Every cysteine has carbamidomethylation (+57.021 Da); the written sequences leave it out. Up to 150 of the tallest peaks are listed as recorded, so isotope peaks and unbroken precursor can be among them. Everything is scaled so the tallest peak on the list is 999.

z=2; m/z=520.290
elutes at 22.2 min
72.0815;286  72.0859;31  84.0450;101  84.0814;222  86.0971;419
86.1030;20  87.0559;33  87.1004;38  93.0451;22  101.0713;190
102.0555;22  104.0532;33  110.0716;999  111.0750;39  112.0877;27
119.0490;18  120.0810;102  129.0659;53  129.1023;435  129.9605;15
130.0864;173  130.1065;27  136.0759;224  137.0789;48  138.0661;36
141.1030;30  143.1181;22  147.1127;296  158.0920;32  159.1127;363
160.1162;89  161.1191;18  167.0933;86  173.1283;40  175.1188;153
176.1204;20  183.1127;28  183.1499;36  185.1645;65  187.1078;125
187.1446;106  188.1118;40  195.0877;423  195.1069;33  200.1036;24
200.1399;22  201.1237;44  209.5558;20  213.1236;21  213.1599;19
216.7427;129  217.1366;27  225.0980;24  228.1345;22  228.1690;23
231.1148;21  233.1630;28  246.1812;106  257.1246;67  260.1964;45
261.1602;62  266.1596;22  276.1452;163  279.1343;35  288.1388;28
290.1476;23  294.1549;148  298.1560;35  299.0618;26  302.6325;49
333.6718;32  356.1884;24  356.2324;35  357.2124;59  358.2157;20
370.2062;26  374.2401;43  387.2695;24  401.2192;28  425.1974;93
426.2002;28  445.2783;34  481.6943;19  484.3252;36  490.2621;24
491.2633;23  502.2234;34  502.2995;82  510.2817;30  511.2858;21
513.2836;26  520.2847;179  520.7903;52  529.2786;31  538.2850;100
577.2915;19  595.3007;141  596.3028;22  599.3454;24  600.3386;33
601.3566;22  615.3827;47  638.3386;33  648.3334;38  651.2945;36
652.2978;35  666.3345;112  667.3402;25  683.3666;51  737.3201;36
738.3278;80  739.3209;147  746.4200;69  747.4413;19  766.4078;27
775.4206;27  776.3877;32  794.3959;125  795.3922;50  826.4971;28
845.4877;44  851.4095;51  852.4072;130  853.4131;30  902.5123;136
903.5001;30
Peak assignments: immonium V (72.0815); immonium Q-NH3 (84.0450); immonium K-NH3 (84.0814); immonium L/I (86.0971); immonium L/I 13C (87.1004); immonium Q (101.0713); immonium M (104.0532); immonium H (110.0716); immonium H 13C (111.0750); internal GA (129.0659); y1-H2O (129.1023); y1-NH3 (130.0864); y1-H2O 13C (130.1065); y1 (147.1127); a2 (167.0933); b2 (195.0877); internal AQ (200.1036); internal QV-CO (200.1399); internal QV (228.1345); y2-H2O (228.1690); internal VM (231.1148); y2 (246.1812); internal GAQ (257.1246); a3 (266.1596); b3-H2O (276.1452); internal GVM (288.1388); b3 (294.1549); b6²⁺ (298.1560); b7²⁺ (333.6718); y3-NH3 (357.2124); y3-NH3 13C (358.2157); internal IGAQ (370.2062); y3 (374.2401); internal GVMI (401.2192); b4 (425.1974); b4 13C (426.2002); y4 (445.2783); y5 (502.2995); a5 (510.2817); a5 13C (511.2858); b5 (538.2850); b6-H2O (577.2915); b6 (595.3007); b6 13C (596.3028); y6 (615.3827); b7-H2O (648.3334); b7 (666.3345); b7 13C (667.3402); y7 (746.4200); a8 (766.4078); b8-H2O (776.3877); b8 (794.3959); b8 13C (795.3922); y8 (845.4877); y9 (902.5123)
ID: HGVMIGAQVK (very high)
PTMs: none
Calculated monoisotopic mass: 1038.5644 Da
Measured neutral mass: 1038.565 Da

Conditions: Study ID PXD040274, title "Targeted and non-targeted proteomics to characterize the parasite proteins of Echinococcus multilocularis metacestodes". The sample was obtained from Echinococcus multilocularis. The sample: material: metacestode vesicle tissue; method: nanoLC C18, Q Exactive, data-dependent label-free. Protease used: trypsin. Fragmentation was carried out by HCD.